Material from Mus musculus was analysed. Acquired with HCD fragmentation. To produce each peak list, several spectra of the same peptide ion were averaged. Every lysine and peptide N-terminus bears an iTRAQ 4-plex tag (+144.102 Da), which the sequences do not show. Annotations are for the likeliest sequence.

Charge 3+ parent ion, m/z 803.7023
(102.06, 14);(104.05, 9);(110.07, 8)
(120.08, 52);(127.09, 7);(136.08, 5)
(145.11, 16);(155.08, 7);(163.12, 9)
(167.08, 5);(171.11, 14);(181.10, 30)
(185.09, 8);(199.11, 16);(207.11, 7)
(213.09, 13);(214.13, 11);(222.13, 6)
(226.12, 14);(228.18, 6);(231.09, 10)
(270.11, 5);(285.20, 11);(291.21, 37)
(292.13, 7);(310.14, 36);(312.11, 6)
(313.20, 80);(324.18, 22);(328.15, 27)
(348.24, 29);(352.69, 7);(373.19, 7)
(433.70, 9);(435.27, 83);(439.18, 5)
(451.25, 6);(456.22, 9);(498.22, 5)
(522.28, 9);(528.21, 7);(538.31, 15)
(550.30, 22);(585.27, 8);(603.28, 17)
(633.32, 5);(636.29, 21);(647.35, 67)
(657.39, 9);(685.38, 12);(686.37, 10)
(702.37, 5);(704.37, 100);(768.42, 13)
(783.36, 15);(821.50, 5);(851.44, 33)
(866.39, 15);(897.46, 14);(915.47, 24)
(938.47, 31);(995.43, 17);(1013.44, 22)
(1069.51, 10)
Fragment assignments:
y1 +K: 291.21
y2 +G: 348.24
y3 +S: 435.27
y4 +D: 550.30
y5 +P: 647.35
y5^2: 324.18
y6 +G: 704.37
y6^2: 352.69
y7 +F: 851.44
y8 +S: 938.47
y9 +M: 1069.51
b1 +S[Phospho]: 312.11
b4 +VPQ: 636.29
b5 +F: 783.36
b7 +TE: 1013.44
b2-98: 313.20
b4-98: 538.31
b5-98: 685.38
b6-18: 866.39
b7-98: 915.47
b7-18: 995.43
int(GP-28): 127.09
int(GP): 155.08
int(PT-28): 171.11
int(PT-18): 181.10
int(PD-28): 185.09
int(PT): 199.11
int(PD): 213.09
int(PQ): 226.12
int(TE): 231.09
int(GPD): 270.11
int(SFG): 292.13
int(TEP-18): 310.14
int(TEP): 328.15
int(PQF): 373.19
int(PQFTE): 603.28
E immonium: 102.06
M immonium: 104.05
F immonium: 120.08
intact tag: 145.11
Possible sequences:
- S[Phospho]VPQFTEPTEMSFGPDSGK (very strong, 99%)
Monoisotopic mass: 2408.0851 Da; Stretches of unproven order: V2-Q4, T6-E7, P8-E10